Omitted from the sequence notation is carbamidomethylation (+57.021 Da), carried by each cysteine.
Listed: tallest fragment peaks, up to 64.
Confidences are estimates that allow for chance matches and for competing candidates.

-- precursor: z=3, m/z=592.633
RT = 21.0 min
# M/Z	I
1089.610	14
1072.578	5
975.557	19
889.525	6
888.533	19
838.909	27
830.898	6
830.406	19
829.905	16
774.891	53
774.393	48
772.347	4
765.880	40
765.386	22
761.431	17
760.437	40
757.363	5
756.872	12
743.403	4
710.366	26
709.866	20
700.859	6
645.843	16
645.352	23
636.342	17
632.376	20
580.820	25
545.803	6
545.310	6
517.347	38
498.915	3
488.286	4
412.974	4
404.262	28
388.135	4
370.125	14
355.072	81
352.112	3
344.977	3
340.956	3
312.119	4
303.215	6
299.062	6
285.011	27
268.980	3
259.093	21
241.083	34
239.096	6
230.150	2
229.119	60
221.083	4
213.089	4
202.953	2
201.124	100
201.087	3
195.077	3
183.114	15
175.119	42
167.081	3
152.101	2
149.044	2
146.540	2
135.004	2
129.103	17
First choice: VEEEEANSKQN(+0.98)ITKR
Confidence: 99%
Chemical formula: C72H122N22O30
Theoretical neutral mass: 1774.8697 Da
Share of listed intensity explained: 75%
Cleavages seen: 14 of 14
From protein: Transmembrane and coiled-coil domain-containing protein 3 (TMCO3, Q6UWJ1)
Location: 220-234
Measured neutral mass: 1774.877 Da
Interpreted peaks: 175.119 (y1), 201.087 (int(EA)), 201.124 (a2), 229.119 (b2), 230.150 (int(TK)), 241.083 (int(EE-18)), 259.093 (int(EE)), 303.215 (y2), 370.125 (int(EEE-18)), 388.135 (int(EEE)), 404.262 (y3), 488.286 (y8^2+), 517.347 (y4), 545.310 (y9^2+), 580.820 (y10^2+), 632.376 (y5), 636.342 (y11-18^2+), 645.352 (y11^2+), 700.859 (y12-18^2+), 709.866 (y12^2+), 710.366 (y12^2+ 13C), 743.403 (y6-17), 760.437 (y6), 765.386 (y13-18^2+), 765.880 (y13-17^2+), 774.393 (y13^2+), 774.891 (y13^2+ 13C), 829.905 (y14-18^2+), 830.406 (y14-17^2+), 838.909 (y14^2+), 888.533 (y7), 975.557 (y8), 1072.578 (y9-17), 1089.610 (y9)

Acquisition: The sample derives from Homo sapiens. The digest was prepared with trypsin. Ion dissociation was performed by HCD.